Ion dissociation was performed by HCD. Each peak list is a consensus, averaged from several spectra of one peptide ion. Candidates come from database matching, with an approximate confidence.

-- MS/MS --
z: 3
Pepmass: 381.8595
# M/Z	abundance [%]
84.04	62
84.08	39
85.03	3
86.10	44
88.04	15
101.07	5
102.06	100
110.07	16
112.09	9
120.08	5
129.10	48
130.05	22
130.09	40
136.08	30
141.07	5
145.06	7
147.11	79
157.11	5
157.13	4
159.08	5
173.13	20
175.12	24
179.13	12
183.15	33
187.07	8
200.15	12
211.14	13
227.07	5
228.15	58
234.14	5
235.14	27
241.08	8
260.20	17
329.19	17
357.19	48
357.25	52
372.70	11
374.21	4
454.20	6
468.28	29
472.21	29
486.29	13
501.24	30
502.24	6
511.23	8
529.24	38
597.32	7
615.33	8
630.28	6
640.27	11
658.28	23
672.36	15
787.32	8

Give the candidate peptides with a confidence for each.
RAEN[+0.9840]GEEPIK
Confidence in the match: 99%
Alternative assignments: none found

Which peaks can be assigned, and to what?
102.06 immonium E, 147.11 y1, 84.04 immonium E-H2O, 228.15 b2, 357.25 y3, 357.19 b3, 129.10 y1-H2O, 86.10 immonium L/I, 130.09 y1-NH3, 84.08 immonium K-NH3, 529.24 b5, 183.15 PI-CO internal, 501.24 a5, 472.21 b4, 468.28 y4-H2O, 658.28 b6, 329.19 a3, 260.20 y2, 672.36 y6, 486.29 y4, 211.14 PI internal, 179.13 y3^2, 200.15 a2, 640.27 b6-H2O, 112.09 immonium R-NH3, 511.23 b5-H2O, 787.32 b7, 615.33 y5, 187.07 GE internal, 597.32 y5-H2O, 630.28 a6, 454.20 b4-H2O, 159.08 GE-CO internal

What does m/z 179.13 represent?
m/z 179.13 is y3^2: the last 3 residues (PIK), charge 2+.